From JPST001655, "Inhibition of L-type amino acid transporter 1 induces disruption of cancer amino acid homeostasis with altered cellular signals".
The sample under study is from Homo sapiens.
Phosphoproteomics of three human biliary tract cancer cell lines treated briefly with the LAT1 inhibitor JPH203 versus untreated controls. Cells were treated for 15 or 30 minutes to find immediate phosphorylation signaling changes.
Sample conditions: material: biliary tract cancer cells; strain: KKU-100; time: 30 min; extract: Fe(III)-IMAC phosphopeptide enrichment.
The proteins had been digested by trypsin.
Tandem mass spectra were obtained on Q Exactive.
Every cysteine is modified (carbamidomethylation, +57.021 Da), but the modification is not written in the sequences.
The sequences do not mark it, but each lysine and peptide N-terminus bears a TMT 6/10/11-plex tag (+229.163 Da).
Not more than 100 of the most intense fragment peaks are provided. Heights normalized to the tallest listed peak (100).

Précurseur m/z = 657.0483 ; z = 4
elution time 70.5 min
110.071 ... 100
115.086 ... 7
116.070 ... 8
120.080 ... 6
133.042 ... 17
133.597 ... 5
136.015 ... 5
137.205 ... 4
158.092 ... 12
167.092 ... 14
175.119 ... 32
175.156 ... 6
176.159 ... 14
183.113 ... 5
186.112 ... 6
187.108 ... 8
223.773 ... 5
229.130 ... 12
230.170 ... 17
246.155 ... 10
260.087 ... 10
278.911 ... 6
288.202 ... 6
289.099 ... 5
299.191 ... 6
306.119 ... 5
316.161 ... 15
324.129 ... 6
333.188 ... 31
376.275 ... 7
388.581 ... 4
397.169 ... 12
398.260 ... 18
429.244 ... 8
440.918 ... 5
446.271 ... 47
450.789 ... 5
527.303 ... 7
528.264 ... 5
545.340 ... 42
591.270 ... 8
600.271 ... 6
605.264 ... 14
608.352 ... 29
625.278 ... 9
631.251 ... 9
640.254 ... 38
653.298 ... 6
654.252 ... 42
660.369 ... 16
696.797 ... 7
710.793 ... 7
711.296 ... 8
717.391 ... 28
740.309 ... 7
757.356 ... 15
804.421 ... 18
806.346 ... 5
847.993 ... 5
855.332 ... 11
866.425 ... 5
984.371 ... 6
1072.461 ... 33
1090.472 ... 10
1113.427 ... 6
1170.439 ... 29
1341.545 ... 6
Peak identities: Imm-H at 110.071, Imm-C(cam) at 133.042, y1-NH3 at 158.092, y1 at 175.119, y2-NH3 at 229.130, cleaved tag at 230.170, y2 at 246.155, SGD internal at 260.087, CQ internal at 289.099, EGH-H2O internal at 306.119, y3-NH3 at 316.161, EGH internal at 324.129, y3 at 333.188, b1 at 397.169, b2-H3PO4 at 398.260, y4-NH3 at 429.244, y4 at 446.271, b3-H3PO4 at 527.303, y5 at 545.340, b9-H3PO4(2+) at 605.264, b3 at 625.278, b9(2+) at 654.252, y6 at 660.369, b10(2+) at 710.793, b10(2+) iso1 at 711.296, y7 at 717.391, b4 at 740.309, b5-H3PO4 at 757.356, y8 at 804.421, b5 at 855.332, b6 at 984.371, b8-H3PO4 at 1072.461, b7 at 1113.427, b8 at 1170.439
What it could be:
  S[Phospho]VEDDEEGHLICQSGDVLSAR [0.99]
Chemical formula: C101[13C]4H171N29[15N]O44PS; Mass error: +0.5 ppm; Backbone bonds with an ion: 17 of 20; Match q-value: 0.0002; Protein: Dual specificity protein kinase CLK1 (CLK1, P49759); Position in protein: 140-160; Species: Homo sapiens